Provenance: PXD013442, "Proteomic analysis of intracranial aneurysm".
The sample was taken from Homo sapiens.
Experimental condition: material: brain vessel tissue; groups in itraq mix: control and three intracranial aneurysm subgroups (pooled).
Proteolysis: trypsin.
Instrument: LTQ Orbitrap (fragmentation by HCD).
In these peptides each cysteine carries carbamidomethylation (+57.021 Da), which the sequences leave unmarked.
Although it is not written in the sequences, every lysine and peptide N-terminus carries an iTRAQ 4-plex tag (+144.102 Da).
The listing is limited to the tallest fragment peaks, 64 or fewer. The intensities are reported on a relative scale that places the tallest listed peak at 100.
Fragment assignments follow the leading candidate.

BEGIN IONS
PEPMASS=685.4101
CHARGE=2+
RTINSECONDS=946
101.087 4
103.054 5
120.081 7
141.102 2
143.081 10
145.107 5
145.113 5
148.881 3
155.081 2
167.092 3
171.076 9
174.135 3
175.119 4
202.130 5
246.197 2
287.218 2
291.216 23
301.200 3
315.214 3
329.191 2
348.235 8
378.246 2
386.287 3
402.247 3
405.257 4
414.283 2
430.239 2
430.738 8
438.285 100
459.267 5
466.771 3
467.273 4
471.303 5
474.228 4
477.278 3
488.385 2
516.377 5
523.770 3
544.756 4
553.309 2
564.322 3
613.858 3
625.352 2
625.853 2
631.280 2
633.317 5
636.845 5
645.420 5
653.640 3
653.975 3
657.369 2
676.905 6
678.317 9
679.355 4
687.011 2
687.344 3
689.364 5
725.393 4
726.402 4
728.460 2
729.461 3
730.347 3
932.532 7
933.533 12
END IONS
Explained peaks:
291.216: y1 +K
438.285: y2 +F
553.309: y3 +D
725.393: y5 +TA
516.377: b2 +VK
645.420: b3 +E
932.532: b6 +TAD
466.771: b6++
728.460: b4-H2O
488.385: a2
402.247: int(KE)
120.081: Imm-F
Ranked matches:
  VKETADFK: 90%
Chemical formula: C54[13C]9H104N13[15N]3O17
Calculated mass: 1368.7978 Da
Intensity explained: 44%
Bonds covered: 5 of 7
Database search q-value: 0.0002
Protein: Filamin-A (FLNA, P21333)